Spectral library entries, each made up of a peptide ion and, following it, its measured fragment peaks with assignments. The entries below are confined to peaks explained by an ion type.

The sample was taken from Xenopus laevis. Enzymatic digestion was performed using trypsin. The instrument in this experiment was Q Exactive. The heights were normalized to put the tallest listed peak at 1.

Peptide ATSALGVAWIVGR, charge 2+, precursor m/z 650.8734
857.498[1.00] = y8
242.113[0.73] = b3-H2O
701.409[0.71] = y6
313.151[0.67] = b4-H2O
175.119[0.49] = y1
630.373[0.47] = y5
232.140[0.45] = y2
173.092[0.41] = b2
143.118[0.36] = int LG-CO
145.097[0.30] = a2
331.208[0.29] = y3
444.293[0.28] = y4
155.081[0.28] = b2-H2O
970.584[0.26] = y9
159.076[0.22] = int SA
800.481[0.21] = y7
171.113[0.18] = int LG
159.092[0.18] = imm. W
331.161[0.17] = b4
185.129[0.17] = int AL
157.134[0.15] = int AL-CO
How sure: 0.99

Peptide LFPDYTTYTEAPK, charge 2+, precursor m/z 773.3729
120.081[1.00] = imm. F
136.075[0.87] = imm. Y
213.086[0.73] = int PD
233.164[0.56] = a2
129.102[0.54] = y1-H2O
147.113[0.42] = y1
244.165[0.38] = y2
185.092[0.38] = int PD-CO
130.086[0.34] = y1-NH3
910.448[0.21] = y8
376.149[0.18] = int PDY
1073.512[0.17] = y9
809.399[0.15] = y7
1188.529[0.14] = y10
141.102[0.13] = int AP-CO
315.202[0.13] = y3
226.155[0.11] = y2-H2O
708.358[0.10] = y6
261.159[0.09] = b2
545.294[0.09] = y5
169.097[0.09] = int AP
How sure: 0.99